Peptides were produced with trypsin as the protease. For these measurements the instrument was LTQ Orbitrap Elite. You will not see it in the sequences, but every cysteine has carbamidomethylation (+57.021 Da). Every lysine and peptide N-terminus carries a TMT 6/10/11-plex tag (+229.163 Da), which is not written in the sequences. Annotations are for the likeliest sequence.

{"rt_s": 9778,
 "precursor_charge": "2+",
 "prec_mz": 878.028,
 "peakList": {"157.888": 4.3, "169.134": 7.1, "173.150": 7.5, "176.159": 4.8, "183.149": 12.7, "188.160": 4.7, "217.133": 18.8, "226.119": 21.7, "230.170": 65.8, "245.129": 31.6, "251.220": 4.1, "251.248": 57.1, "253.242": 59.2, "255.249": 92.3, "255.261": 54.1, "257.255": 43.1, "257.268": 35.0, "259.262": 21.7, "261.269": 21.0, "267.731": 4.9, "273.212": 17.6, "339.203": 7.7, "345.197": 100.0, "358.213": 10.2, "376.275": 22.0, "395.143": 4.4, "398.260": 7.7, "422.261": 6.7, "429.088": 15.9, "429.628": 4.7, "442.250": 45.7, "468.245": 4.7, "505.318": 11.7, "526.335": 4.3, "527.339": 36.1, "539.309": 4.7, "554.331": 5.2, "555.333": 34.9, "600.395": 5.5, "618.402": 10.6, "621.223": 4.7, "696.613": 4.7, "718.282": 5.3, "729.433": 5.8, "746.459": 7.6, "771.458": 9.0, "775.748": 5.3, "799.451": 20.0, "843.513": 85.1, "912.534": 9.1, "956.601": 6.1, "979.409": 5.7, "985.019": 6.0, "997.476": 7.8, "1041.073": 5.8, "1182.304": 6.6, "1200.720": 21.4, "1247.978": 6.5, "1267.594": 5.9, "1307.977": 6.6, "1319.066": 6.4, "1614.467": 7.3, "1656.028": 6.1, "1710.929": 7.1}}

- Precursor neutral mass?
  The value is 1754.041 Da, the product of (m/z − 1.00728) and 2.

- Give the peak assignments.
  tag ion = 230.17 | internal-LPQ = 339.20 | b1 = 345.20 | internal-IPF = 358.21 | y1 = 376.28 | y5++ = 422.26 | b2 = 442.25 | internal-PQLE = 468.25 | y2 = 505.32 | a3 = 527.34 | b3 = 555.33 | y3-H2O = 600.40 | y3 = 618.40 | y4-NH3 = 729.43 | y4 = 746.46 | a5 = 771.46 | b5 = 799.45 | y5 = 843.51 | b6 = 912.53 | y6 = 956.60 | y8 = 1200.72

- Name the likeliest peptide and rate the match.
  DPIPFLPQLEK, 0.99

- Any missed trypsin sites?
  It has none.

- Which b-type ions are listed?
  b1, b2, b3, b5 and b6.

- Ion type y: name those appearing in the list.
  y1, y2, y3, y4, y5, y6 and y8.